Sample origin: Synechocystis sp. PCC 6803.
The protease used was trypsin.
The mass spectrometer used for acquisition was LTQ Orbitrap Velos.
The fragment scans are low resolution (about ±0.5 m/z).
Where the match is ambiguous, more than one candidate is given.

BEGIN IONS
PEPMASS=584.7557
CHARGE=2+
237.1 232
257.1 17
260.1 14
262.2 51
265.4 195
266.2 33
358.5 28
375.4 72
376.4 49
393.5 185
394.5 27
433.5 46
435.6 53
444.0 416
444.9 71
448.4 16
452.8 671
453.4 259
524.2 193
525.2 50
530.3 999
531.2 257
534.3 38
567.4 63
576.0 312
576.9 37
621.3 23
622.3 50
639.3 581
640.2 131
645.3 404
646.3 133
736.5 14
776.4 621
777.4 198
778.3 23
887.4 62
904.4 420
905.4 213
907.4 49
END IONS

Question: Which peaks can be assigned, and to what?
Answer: 262.2: y2+ +SR | 530.3: y5+ +PGN | 645.3: y6+ +D | 776.4: y7+ +M | 904.4: y8+ +Q | 452.8: y8++ | 534.3: y9++ +Y | 524.2: b4+ | 639.3: b5+ +D | 736.5: b6+ +P | 907.4: b8+ +GN | 887.4: y8-NH3+ | 621.3: b5-H2O+ | 622.3: b5-NH3+ | 237.1: a2+ | 576.0: p-H2O++ | 525.2: b4+ iso1 | 531.2: y5+ iso1 | 640.2: b5+ iso1 | 646.3: y6+ iso1 | 777.4: y7+ iso1 | 905.4: y8+ iso1

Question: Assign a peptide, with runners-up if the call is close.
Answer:
1. TYQMDPGNSR: very high

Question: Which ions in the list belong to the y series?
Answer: y2, y5, y6, y7, y8 and y9.

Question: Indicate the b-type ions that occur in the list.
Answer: b4, b5, b6 and b8.